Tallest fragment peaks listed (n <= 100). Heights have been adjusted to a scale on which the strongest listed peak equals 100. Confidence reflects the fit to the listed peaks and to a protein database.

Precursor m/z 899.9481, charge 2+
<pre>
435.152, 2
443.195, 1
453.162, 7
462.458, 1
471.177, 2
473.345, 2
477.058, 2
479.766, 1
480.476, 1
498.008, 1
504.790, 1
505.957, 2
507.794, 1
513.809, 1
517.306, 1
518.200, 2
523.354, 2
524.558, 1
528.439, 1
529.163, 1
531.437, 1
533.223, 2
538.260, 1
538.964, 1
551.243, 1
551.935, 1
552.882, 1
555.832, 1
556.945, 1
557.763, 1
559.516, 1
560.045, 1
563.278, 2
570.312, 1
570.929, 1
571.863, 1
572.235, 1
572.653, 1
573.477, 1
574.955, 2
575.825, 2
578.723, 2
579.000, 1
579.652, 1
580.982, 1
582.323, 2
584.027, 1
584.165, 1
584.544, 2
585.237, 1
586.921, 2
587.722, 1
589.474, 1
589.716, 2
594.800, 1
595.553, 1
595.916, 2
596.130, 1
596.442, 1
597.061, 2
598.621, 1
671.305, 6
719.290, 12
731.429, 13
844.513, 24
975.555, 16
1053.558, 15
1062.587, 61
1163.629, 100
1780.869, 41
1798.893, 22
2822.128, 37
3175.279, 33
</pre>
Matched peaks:
473.35 y4
731.43 y6
844.51 y7
975.56 y8
1062.59 y9
1163.63 y10
582.32 y10²⁺
479.77 y8-NH3²⁺
471.18 b4-H2O
719.29 b6-H2O
Matches:
- EEETFTSMIEEVVKK (0.90)
Elemental formula: C78H127N17O29S
Mass error: +6.1 ppm
Matched intensity: 50%
Protein match: NADP-dependent deshydrogenase (CD630_00650, Q18CF0)
Position in protein: 66-80
Observed mass: 1797.882 Da
Order not fixed by the main ion series: E1-F5, V12-K15

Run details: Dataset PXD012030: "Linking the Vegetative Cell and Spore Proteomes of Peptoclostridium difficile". The sample analysed here came from Clostridioides difficile 630. The study compares the proteomes of Peptoclostridium difficile vegetative cells and spores. 15N-labelled vegetative cells are mixed with unlabelled spores for relative quantification of proteins shared or specific to each cell form. The sample: strain: 630; method: 15N metabolic labelling; ZIC-HILIC fractionation; nanoLC FT-ICR MS/MS. Digestion was done with trypsin.